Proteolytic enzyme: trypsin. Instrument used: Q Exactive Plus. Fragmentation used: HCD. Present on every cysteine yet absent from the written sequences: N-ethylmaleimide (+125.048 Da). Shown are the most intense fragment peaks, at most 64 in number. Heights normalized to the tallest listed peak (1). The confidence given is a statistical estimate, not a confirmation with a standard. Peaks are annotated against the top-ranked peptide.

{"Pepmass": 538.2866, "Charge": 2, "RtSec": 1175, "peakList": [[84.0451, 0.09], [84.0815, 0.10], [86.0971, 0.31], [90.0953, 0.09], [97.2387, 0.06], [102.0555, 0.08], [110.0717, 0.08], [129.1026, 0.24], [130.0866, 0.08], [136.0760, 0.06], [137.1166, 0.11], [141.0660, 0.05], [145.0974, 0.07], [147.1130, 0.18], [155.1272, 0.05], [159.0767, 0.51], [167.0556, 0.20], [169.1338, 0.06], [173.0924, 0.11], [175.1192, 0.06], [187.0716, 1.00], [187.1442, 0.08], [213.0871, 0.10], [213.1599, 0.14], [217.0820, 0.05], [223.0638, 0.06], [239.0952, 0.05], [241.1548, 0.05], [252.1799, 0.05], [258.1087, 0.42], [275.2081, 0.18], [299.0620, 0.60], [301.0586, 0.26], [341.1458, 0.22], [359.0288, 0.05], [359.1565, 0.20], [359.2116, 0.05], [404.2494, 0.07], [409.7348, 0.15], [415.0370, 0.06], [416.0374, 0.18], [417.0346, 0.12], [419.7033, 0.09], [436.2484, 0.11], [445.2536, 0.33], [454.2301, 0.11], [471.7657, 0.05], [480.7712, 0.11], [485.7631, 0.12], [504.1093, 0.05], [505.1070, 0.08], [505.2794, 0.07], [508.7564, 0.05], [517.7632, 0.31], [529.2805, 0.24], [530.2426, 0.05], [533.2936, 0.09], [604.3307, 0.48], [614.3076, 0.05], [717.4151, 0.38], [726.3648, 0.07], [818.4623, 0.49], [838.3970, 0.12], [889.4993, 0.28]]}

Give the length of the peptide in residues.
It has 10 residues.

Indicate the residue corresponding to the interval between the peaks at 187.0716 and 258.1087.
The peaks are 71.0371 apart, matching alanine (A) with residue mass 71.0371.

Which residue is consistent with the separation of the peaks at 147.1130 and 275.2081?
The spacing comes out at 128.0951. That corresponds to lysine (K), residue mass 128.0950.

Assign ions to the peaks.
147.1130 → y1
275.2081 → y2
404.2494 → y3
533.2936 → y4
604.3307 → y5
717.4151 → y6
359.2116 → y6++
818.4623 → y7
409.7348 → y7++
889.4993 → y8
445.2536 → y8++
480.7712 → y9++
187.0716 → b2
258.1087 → b3
359.1565 → b4
129.1026 → y1-H2O
130.0866 → y1-NH3
436.2484 → y8-H2O++
471.7657 → y9-H2O++
341.1458 → b4-H2O
454.2301 → b5-H2O
159.0767 → a2
529.2805 → prec-H2O++
145.0974 → AT-CO internal
173.0924 → AT internal
84.0451 → imm. E-H2O
84.0815 → imm. K-NH3
86.0971 → imm. L/I
102.0555 → imm. E

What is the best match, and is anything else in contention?
DAATIAEEKK
Probability: 99%
Other contenders: none

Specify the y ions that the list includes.
y1, y2, y3, y4, y5, y6, y7, y8 and y9.

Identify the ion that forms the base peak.
For m/z 187.0716, the assignment is b2: the first 2 residues (DA), charge 1+.